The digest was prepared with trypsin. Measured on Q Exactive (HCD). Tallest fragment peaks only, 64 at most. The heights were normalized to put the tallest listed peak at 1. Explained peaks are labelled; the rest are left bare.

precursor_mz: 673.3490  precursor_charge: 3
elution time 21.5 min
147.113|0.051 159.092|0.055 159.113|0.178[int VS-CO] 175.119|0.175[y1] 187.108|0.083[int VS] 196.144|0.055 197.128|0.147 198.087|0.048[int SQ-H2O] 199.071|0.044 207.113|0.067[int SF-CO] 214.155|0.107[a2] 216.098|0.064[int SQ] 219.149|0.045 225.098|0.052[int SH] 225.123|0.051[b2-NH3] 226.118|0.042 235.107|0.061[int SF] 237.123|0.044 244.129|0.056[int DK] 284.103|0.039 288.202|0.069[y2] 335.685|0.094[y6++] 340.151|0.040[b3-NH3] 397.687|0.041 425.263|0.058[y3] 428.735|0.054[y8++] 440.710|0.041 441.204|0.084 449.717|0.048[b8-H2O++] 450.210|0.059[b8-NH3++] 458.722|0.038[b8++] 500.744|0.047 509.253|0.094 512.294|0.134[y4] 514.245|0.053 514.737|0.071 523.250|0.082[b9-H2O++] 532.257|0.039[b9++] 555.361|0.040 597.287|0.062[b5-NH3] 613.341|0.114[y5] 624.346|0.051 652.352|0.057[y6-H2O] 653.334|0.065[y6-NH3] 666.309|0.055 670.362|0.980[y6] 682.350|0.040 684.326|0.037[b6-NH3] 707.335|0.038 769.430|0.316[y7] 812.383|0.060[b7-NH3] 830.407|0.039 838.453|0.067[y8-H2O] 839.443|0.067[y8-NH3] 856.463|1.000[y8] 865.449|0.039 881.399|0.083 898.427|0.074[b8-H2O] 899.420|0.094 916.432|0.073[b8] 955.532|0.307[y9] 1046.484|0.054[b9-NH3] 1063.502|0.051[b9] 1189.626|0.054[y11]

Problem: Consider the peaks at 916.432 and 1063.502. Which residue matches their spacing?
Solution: The interval measures 147.070 and matches phenylalanine (F), residue mass 147.068.

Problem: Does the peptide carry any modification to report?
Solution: Negative.

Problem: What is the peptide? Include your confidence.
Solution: QLDKESQSFVSVGTSHIR [confident, 99%]